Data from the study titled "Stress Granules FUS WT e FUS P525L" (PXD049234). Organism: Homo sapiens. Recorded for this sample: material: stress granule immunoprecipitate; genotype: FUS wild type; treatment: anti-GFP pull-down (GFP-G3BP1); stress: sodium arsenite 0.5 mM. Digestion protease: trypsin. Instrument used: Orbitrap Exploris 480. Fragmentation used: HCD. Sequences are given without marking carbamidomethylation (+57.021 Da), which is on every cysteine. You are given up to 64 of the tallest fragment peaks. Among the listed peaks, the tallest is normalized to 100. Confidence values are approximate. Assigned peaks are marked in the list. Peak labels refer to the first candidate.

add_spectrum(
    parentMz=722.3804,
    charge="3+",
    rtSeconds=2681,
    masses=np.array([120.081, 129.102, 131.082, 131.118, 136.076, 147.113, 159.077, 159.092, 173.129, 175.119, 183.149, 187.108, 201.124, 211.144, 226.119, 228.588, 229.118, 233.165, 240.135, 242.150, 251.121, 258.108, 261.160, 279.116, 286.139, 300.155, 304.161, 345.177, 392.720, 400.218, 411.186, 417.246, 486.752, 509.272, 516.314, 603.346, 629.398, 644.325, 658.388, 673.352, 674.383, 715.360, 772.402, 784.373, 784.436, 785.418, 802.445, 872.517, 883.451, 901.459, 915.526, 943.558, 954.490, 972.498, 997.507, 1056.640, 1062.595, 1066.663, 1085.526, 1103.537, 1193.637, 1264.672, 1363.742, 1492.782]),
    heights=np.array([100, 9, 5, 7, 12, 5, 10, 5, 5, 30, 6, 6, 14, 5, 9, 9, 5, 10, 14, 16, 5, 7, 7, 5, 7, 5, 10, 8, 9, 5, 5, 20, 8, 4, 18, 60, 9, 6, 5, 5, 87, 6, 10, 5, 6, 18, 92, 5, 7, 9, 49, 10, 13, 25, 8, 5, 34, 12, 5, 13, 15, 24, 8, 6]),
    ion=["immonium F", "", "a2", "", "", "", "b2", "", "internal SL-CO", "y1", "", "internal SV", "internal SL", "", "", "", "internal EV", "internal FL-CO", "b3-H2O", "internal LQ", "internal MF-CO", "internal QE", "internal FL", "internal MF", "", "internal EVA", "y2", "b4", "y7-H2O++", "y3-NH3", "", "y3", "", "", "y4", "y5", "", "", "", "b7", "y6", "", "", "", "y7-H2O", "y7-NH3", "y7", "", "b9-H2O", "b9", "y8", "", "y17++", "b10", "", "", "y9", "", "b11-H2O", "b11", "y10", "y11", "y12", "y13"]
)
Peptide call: ASVSSLQEVAMFLQASVLER, 99%
Modified residues: none | Chemical formula: C94H157N25O31S | Calculated mass: 2164.1198 Da | Share of listed intensity explained: 82% | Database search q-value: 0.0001 | From protein: Centrosome-associated protein CEP250 (CEP250, Q9BV73) | Protein positions: 2185-2204 | Species: Homo sapiens | Measured neutral mass: 2164.119 Da